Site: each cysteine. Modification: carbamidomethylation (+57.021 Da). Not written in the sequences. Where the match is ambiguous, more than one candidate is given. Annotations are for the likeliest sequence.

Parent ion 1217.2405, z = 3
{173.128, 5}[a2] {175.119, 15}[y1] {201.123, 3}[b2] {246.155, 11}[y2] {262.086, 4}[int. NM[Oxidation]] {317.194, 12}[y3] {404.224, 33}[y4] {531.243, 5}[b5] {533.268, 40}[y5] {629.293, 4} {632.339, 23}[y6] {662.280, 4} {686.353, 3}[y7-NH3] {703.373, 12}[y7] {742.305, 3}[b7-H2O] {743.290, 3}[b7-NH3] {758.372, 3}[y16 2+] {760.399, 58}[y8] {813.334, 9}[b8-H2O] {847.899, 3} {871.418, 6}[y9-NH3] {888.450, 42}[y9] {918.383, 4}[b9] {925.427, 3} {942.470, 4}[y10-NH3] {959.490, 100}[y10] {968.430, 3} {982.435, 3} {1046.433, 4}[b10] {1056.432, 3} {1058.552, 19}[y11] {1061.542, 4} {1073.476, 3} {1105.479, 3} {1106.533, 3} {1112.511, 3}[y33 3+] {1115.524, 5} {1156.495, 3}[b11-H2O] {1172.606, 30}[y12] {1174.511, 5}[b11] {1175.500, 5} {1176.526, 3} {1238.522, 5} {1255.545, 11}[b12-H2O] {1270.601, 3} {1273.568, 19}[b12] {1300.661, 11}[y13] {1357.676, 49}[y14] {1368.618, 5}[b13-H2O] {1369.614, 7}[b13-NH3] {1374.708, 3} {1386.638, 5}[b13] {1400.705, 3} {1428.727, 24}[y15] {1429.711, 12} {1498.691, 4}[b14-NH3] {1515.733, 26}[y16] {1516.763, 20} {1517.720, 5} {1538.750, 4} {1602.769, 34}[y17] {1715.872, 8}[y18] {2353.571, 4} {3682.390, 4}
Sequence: TVNDTNDASQQVLEASNM[Oxidation]LSSAGQNVAQGAVESAAR
How sure: firm, 99%
PTMs: oxidation on M18 | Formula: C145H241N47O61S | Calculated mass: 3648.6922 Da | Precursor mass error: +2.1 ppm | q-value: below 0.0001 | From protein: Chemotaxis protein (B9G79_03905, A0A1Z3N5K8) | Position in protein: 226-261 | Organism: Bdellovibrio bacteriovorus | Precursor neutral mass: 3648.700 Da

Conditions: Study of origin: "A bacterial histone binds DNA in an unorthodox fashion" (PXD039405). Recorded for this sample: organism: Bdellovibrio bacteriovorus; material: cells; extract: whole cell extract; method: Q Exactive, HCD, 120 min gradient. The digestion used trypsin. Frag. method: HCD.